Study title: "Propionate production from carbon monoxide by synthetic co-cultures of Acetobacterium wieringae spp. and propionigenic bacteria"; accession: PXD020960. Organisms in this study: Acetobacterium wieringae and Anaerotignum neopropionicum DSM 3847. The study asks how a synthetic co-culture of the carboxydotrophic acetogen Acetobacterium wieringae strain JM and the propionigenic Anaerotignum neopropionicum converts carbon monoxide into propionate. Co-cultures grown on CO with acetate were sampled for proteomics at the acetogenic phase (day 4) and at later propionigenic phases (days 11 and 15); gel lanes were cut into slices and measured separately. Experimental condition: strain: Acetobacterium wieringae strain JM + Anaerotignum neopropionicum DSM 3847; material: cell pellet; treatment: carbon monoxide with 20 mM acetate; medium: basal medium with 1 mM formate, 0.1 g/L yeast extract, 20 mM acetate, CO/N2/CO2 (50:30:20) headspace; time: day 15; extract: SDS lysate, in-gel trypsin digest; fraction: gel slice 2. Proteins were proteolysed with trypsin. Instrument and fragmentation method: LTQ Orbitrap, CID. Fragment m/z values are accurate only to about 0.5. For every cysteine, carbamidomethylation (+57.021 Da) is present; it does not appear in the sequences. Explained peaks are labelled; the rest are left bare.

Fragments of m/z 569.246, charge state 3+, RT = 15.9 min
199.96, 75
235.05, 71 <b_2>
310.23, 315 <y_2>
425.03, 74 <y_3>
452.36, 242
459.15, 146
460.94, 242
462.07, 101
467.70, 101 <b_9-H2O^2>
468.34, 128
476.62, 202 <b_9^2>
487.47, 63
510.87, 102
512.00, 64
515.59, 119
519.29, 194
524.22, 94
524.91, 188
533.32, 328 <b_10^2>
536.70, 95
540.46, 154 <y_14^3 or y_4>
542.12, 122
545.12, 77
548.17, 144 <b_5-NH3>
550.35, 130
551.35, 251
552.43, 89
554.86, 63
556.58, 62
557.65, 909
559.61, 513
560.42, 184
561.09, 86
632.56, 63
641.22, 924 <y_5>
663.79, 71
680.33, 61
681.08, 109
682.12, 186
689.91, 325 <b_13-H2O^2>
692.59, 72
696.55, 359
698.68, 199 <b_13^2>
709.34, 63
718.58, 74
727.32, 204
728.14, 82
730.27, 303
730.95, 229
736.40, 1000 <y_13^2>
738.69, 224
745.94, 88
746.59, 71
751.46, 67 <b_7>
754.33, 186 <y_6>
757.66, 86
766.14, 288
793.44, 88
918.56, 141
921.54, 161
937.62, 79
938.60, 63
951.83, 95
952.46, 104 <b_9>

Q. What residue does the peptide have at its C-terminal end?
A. K (lysine).

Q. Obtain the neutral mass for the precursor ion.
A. A neutral mass of 1704.716 Da follows from (m/z − 1.00728) × 3.

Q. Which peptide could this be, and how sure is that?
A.
1. SM(+15.99)SDKADSNLTDDYK, probability 0.99

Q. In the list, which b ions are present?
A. b2, b7, b9, b10 and b13.